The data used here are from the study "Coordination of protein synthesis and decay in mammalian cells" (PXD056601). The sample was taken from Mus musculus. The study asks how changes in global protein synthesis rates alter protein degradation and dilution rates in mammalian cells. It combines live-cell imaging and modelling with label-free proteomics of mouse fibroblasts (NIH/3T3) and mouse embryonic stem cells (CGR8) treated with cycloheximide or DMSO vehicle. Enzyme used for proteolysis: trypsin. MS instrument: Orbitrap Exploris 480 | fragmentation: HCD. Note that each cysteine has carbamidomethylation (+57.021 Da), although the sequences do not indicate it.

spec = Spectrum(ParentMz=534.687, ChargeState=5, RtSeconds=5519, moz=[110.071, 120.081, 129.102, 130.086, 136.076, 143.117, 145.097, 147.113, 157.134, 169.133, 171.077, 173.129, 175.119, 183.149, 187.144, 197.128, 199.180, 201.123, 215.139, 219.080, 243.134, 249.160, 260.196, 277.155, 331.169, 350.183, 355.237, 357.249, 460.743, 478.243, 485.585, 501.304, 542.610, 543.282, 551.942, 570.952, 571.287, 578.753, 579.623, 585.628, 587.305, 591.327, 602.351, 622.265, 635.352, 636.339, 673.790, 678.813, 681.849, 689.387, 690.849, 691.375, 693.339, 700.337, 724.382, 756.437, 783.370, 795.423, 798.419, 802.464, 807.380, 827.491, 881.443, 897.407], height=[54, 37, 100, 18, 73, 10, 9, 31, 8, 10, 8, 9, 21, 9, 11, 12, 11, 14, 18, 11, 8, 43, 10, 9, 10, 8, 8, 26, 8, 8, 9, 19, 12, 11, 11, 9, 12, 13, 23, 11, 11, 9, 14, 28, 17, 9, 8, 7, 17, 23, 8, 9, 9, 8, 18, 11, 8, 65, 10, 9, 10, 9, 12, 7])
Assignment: DMKPVETHNLHTLHTILSTGSPLK
Confidence: 0.90
Not ruled out: n/a
Modifications: none
Elemental formula: C117H193N33O36S
Matched intensity: 35%
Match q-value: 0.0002
Protein: Acetoacetyl-CoA synthetase (Aacs, Q9D2R0)
Protein positions: 392-415
Species: Mus musculus
Residues the ladder does not order: D1-V5, T7-H14, G20-S21
Peak assignments:
mz,ion
147.113,y1 +K
260.196,y2 +L
357.249,y3 +P
501.304,y5 +GS
602.351,y6 +T
689.387,y7 +S
802.464,y8 +L
571.287,b5
700.337,b6 +E
551.942,b14+++
585.628,b15+++ +T
129.102,y1-H2O
130.086,y1-NH3
783.370,b7-H2O
693.339,b12-H2O++
219.080,a2
110.071,imm H